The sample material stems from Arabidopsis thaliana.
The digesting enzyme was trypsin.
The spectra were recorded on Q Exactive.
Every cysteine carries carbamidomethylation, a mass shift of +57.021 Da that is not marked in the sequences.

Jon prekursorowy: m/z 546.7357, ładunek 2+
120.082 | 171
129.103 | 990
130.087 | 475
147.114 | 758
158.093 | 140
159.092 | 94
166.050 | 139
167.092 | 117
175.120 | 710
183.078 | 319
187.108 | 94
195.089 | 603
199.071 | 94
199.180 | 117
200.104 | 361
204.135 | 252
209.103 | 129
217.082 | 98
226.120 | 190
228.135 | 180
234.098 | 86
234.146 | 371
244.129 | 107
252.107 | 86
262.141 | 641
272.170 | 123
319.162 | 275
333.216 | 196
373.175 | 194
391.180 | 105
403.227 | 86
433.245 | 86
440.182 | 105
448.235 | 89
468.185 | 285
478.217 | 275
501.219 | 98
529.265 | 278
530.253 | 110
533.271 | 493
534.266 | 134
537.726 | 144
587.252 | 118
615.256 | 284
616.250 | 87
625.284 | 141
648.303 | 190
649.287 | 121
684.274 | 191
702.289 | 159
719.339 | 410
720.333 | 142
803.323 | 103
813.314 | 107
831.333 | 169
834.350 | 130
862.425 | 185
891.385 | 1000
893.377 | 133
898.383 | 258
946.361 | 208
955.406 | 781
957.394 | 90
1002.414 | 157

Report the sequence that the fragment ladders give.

The precursor is at m/z 546.7357, its charge is 2+, and its neutral mass is 1091.457 Da.

Start at 19.018 (water plus a proton) and follow the y series from the C-terminus:
y1 147.114: +128.096 = K
y2 262.141: +115.027 = D
y3 391.180: +129.039 = E
y4 478.217: +87.037 = S
y5 625.284: +147.067 = F
y? 898.383: +273.099 = possibly C(+57.02) + L/I, or S + W
y? 955.406: +57.023 = G
The last y ion falls 137.06 short of MH+, which corresponds to H

b ladder as read from the N-terminus, with a proton (1.007) as the base:
b2 195.089: +194.082 = possibly G + H
b3 252.107: +57.018 = G
b5 468.185: +216.078 = possibly D + T, or E + S
b6 615.256: +147.071 = F
b7 702.289: +87.033 = S
b8 831.333: +129.044 = E
b9 946.361: +115.028 = D
MH+ minus water minus the last b ion: 128.09 = K

These steps get as far as HGG{216.078}FSEDK, leaving the gaps open.

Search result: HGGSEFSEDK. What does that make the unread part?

- SE: calculated 216.075, observed 216.078
Peptide mass: 1091.452 Da (calculated).

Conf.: 0.99
Ion assignments: y1-H2O at 129.103 | y9 at 955.406 | y1 at 147.114 | y2 at 262.141 | b2 at 195.089 | y1-NH3 at 130.087 | b5 at 468.185 | b6 at 615.256 | y4 at 478.217 | y8 at 898.383 | b9 at 946.361 | y3-H2O at 373.175 | b7-H2O at 684.274 | imm F at 120.082 | b8 at 831.333 | b7 at 702.289 | precursor-H2O++ at 537.726 | y5 at 625.284 | a2 at 167.092 | y2-H2O at 244.129 | b8-H2O at 813.314 | y3 at 391.180 | internal SE at 217.082 | internal SE-H2O at 199.071 | b3 at 252.107 | b3-H2O at 234.098